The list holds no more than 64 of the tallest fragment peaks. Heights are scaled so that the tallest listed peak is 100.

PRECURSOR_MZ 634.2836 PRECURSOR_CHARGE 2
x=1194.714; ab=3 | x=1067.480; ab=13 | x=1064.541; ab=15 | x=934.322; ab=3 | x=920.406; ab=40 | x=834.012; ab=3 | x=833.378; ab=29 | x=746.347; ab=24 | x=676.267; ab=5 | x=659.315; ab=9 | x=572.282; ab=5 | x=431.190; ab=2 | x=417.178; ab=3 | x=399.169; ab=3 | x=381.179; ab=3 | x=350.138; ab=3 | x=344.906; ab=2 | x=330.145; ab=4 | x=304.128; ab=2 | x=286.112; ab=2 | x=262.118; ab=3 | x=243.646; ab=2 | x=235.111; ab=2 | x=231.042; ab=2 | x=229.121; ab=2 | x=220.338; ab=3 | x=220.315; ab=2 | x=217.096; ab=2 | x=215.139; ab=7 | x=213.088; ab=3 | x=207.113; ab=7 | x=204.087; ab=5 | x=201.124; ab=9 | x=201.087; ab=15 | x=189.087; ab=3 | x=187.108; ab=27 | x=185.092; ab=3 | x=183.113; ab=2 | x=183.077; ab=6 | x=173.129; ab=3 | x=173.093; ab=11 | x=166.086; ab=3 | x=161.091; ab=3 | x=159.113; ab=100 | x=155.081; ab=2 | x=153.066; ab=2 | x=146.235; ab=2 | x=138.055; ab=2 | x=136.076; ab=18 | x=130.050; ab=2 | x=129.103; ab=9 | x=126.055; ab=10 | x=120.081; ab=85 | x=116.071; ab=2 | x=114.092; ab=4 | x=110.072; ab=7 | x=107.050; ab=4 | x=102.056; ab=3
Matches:
  EAFSSSSSFRY, 99%
Mods: none | Elemental formula: C56H78N14O20 | Calculated mass: 1266.5517 Da | Precursor mass error: +0.8 ppm | Bond coverage: 6 of 10 | Protein: Zinc finger protein 69 (ZNF69, Q9UC07) | Taxon: Homo sapiens
Labelled peaks: a1 = 102.056 | imm F = 120.081 | imm Y = 136.076 | a2 = 173.093 | b2-H2O = 183.077 | b2 = 201.087 | b3-H2O = 330.145 | b4-H2O = 417.178 | y4 = 572.282 | y5 = 659.315 | y6 = 746.347 | y7 = 833.378 | y8 = 920.406 | y9 = 1067.480

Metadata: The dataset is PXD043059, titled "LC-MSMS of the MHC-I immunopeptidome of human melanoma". Sample organism: Homo sapiens. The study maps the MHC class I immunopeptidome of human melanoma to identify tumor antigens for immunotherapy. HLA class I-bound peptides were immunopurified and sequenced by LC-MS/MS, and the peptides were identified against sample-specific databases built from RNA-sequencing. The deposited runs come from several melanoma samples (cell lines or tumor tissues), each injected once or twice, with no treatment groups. Recorded for this sample: extract: MHC class I immunoprecipitated peptides. No protease was added before measurement. Instrument | orbitrap.